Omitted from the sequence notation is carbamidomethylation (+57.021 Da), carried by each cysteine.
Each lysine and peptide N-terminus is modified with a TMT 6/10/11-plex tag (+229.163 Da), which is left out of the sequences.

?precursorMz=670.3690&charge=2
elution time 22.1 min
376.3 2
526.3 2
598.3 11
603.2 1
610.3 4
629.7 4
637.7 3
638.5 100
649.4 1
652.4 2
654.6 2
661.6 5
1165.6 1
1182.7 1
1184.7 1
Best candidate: GNSSLM(ox)EK - 90%
Chemical formula: C50[13C]8H100N12[15N]2O19S
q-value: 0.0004
Species: Homo sapiens
Assigned peaks:
376.3,y1+
652.4,y3+
661.6,precursor-H2O++

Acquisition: Species of origin: Homo sapiens. Sample details: run type: fraction series; strain: Jurkat; material: cells; health: T-cell acute lymphoblastic leukemia cell line; time: 4 hours; tmt channels: vehicle (DMSO) x3, ALV1 1 µM, ALV2 1 µM; fraction: 20. The protein sample was treated with trypsin for digestion. Fragment spectra were generated by CID and measured on Orbitrap Fusion Lumos. Fragment masses are of low resolution, good to about 0.5 m/z.